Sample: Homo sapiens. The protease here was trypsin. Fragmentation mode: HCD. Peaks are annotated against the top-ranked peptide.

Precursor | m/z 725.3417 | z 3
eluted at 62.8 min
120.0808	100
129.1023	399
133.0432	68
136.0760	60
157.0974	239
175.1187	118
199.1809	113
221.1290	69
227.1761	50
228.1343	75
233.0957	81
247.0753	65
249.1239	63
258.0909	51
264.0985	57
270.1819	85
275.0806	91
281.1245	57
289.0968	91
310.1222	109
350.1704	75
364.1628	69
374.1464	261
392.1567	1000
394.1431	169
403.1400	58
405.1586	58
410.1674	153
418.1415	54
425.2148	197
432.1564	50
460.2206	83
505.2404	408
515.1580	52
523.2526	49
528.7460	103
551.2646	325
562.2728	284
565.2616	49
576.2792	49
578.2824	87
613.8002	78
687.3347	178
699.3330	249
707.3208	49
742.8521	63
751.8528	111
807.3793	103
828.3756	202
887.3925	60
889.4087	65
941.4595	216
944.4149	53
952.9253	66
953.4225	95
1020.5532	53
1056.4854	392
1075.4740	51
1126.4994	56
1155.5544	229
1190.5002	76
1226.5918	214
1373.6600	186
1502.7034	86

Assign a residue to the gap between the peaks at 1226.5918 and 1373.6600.
The difference is 147.0682, which corresponds to phenylalanine (F), residue mass 147.0684.

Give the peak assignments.
y1+ 175.1187
y3+ 425.2148
y4+ 562.2728
y5+ 699.3330
y5++ 350.1704
y6+ 828.3756
y7+ 941.4595
y8+ 1056.4854
y8++ 528.7460
y9+ 1155.5544
y9++ 578.2824
y10+ 1226.5918
y10++ 613.8002
y11+ 1373.6600
y11++ 687.3347
y12+ 1502.7034
y12++ 751.8528
y15++ 952.9253
b1+ 157.0974
b2+ 270.1819
y12-H2O++ 742.8521
y13-NH3++ 807.3793
y14-NH3++ 887.3925
y15-NH3++ 944.4149
a1+ 129.1023
int LN 228.1343
int NC[Carbamidomethyl] 275.0806
int C[Carbamidomethyl]Q 289.0968
int NC[Carbamidomethyl]Q 403.1400
int C[Carbamidomethyl]QE 418.1415
immonium F 120.0808
immonium C(cam) 133.0432
immonium Y 136.0760
y15++ M+1 953.4225

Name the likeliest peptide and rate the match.
[Carbamyl]-LLNC[Carbamidomethyl]QEFAVDLEHHSYR
Match probability: 0.99

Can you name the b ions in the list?
b1 and b2.

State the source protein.
Exosome complex component 10 (EXOSC10, Q01780), residues 304 to 320.